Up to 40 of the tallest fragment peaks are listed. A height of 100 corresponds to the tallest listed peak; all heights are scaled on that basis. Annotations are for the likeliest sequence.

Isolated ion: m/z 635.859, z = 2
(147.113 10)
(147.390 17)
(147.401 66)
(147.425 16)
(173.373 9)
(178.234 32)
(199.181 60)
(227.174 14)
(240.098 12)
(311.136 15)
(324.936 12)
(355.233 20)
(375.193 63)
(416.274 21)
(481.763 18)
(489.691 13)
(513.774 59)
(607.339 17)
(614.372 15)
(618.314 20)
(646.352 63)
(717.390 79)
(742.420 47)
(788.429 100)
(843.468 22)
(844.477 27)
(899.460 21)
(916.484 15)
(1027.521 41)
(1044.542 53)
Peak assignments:
147.113: y1
199.181: a2
227.174: b2
355.233: b3
513.774: y10-18^2
646.352: y6
717.390: y7
788.429: y8
899.460: y9-17
916.484: y9
1027.521: y10-17
1044.542: y10
Shortlist:
1. LIQQAAGTNNLK - 99%
Modified residues: none; Chemical formula: C54H95N17O18; Theoretical neutral mass: 1269.7041 Da; Explained intensity: 55%; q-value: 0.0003; Neutral mass: 1269.703 Da; Residues the ladder does not order: G7-L11

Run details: Species listed for the study: Spodoptera frugiperda and Trichoplusia ni. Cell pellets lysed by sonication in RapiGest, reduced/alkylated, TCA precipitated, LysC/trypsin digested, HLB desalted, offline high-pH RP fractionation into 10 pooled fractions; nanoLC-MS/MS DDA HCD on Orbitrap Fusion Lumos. Recorded for this sample: strain: High Five; material: cells; extract: tryptic peptides, high pH reversed-phase prefractionated; method: MaxQuant Andromeda peak list, HCD FTMS. Protease for the digest: trypsin. Multiply charged fragments may be listed at their singly charged m/z, since the data were charge-deconvoluted.